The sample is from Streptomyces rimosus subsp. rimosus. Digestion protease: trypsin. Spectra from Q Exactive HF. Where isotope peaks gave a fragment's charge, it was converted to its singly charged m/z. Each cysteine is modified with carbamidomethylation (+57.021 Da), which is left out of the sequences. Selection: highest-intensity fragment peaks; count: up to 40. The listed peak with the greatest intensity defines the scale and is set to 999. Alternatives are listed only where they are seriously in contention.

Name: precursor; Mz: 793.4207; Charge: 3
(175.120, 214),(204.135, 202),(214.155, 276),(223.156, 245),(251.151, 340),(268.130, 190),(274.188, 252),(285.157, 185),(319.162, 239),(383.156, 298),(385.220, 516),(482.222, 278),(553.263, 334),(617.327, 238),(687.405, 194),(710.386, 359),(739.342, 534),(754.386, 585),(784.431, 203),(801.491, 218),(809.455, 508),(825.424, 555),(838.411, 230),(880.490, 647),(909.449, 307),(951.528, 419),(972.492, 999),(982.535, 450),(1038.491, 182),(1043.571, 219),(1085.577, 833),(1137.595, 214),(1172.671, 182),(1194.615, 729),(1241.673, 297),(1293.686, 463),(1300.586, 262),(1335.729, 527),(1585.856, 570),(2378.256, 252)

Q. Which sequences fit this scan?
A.
  RLDPEVVAAADGVIFAHDVEVR (0.99)

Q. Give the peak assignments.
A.
175.120 y1+
274.188 y2+
385.220 b3+
617.327 y5+
710.386 b6+
754.386 y6+
809.455 b7+
825.424 y7+
880.490 b8+
951.528 b9+
972.492 y8+
1085.577 y9+
1137.595 b11+
1194.615 b12+
1241.673 y11+
1293.686 b13+
2378.256 precursor+